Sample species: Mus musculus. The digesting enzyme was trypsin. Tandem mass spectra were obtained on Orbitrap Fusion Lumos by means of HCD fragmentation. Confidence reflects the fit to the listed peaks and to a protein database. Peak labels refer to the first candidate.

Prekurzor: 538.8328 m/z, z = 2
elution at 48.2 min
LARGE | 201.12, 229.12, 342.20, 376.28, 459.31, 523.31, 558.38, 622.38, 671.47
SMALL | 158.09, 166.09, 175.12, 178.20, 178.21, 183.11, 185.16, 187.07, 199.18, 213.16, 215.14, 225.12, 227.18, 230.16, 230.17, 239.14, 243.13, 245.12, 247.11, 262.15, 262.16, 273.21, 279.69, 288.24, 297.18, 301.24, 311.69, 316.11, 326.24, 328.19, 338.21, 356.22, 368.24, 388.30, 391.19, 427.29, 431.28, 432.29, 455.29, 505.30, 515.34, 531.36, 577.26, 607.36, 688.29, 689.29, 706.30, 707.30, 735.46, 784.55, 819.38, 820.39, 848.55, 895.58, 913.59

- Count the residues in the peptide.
  Its length is 7 residues.

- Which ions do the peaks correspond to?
  376.28 y1 +K[+229.1629]
523.31 y2 +M[+15.9949]
622.38 y3 +V
735.46 y4 +L
368.24 y4^2
848.55 y5 +L
229.12 b2 +VE
342.20 b3 +L
455.29 b4 +L
459.31 y2-CH4SO
505.30 y2-H2O
558.38 y3-CH4SO
671.47 y4-CH4SO
784.55 y5-CH4SO
913.59 y6-CH4SO
201.12 a2
427.29 a4
185.16 LV-CO internal
199.18 LL-CO internal
213.16 LV internal
215.14 EL-CO internal
225.12 EL-H2O internal
227.18 LL internal
243.13 EL internal
247.11 VM[+15.9949] internal
326.24 LLV internal
338.21 ELL-H2O internal
356.22 ELL internal
230.17 whole tag

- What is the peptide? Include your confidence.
  VELLVM[+15.9949]K[+229.1629] (confidence 0.99)

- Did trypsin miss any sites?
  It has none.

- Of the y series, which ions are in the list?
  y1, y2, y3, y4 and y5.

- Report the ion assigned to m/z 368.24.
  That peak, m/z 368.24, is y4^2: the last 4 residues (LVMK), charge 2+.